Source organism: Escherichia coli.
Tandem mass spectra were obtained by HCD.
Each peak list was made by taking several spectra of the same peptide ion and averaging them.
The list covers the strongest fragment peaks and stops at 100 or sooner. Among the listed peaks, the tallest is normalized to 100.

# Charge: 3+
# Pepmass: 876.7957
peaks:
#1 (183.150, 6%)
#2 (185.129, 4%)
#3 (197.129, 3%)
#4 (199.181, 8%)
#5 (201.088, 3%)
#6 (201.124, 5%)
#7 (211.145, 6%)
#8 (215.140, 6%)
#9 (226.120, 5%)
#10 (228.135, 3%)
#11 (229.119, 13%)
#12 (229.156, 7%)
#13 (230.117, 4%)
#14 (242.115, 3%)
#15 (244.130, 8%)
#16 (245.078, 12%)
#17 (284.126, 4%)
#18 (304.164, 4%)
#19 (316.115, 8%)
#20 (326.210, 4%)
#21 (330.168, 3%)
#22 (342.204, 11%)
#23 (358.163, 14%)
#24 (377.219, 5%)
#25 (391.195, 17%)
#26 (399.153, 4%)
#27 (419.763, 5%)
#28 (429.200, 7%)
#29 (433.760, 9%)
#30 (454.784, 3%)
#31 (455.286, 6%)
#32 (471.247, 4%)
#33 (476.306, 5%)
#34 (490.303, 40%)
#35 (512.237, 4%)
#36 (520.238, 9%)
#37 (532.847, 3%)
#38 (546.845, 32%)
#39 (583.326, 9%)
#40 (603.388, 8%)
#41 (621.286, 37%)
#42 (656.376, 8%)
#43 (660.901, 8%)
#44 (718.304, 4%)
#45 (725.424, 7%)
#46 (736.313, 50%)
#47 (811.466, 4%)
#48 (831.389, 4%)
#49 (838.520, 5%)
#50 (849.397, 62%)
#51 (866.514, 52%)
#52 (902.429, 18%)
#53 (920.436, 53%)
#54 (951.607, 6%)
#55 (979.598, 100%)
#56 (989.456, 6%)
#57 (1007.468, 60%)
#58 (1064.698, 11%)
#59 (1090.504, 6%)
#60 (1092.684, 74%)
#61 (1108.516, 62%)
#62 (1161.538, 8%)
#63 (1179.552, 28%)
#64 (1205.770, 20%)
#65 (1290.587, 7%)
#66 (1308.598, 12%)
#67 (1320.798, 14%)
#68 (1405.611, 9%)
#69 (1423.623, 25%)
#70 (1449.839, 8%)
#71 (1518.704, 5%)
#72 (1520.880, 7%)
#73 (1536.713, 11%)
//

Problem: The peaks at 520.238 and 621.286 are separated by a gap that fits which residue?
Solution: Between the peaks lies a gap of 101.048, matching threonine (T), for which the residue mass is 101.048.

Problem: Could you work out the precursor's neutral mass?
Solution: First m/z − 1.00728, then × 3: 2627.365 Da.

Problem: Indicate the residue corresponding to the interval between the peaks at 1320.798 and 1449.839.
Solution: The interval measures 129.041 and matches glutamate (E), residue mass 129.043.

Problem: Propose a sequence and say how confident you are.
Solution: ALLRDSPILILDEATSALDTESER
ID confidence: 0.99

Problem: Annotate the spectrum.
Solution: 979.598 b9, 1092.684 b10, 849.397 y7, 1108.516 y10, 1007.468 y9, 920.436 y8, 866.514 b8, 736.313 y6, 490.303 b9^2+, 621.286 y5, 546.845 b10^2+, 1179.552 y11, 1423.623 y13, 1205.770 b11, 902.429 y8-H2O, 391.195 y3, 358.163 internal LDE, 1320.798 b12, 229.119 internal LD, 245.078 internal DE, 1308.598 y12, 1064.698 a10, 1536.713 y14, 342.204 internal ILD, 1405.611 y13-H2O, 433.760 b8^2+, 520.238 y4, 1449.839 b13, 316.115 internal DEA, 603.388 b11^2+, 660.901 b12^2+, 656.376 b6, 1161.538 y11-H2O, 725.424 b13^2+, 1520.880 b14, 1290.587 y12-H2O, 429.200 internal LDEA, 951.607 a9, 211.145 internal PI, 183.150 internal PI-CO, 455.286 internal LILD, 1090.504 y10-H2O, 989.456 y9-H2O, 1518.704 y14-H2O, 377.219 b7^2+, 838.520 a8, 201.124 internal LD-CO, 471.247 internal ILDE, 811.466 b15^2+, 304.164 y2, 831.389 y7-H2O, 718.304 y6-H2O, 185.129 b2, 201.088 internal EA, 330.168 internal LDT

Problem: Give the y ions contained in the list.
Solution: y2, y3, y4, y5, y6, y7, y8, y9, y10, y11, y12, y13 and y14.

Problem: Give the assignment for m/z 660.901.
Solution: The peak at m/z 660.901 comes from b12^2+, that is, the first 12 residues (ALLRDSPILILD), charge 2+.

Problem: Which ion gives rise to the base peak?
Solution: m/z 979.598 is b9: the first 9 residues (ALLRDSPIL), charge 1+.

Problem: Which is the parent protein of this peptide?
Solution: ATP-dependent lipid A-core flippase (msbA, P60752), residues 494 to 517.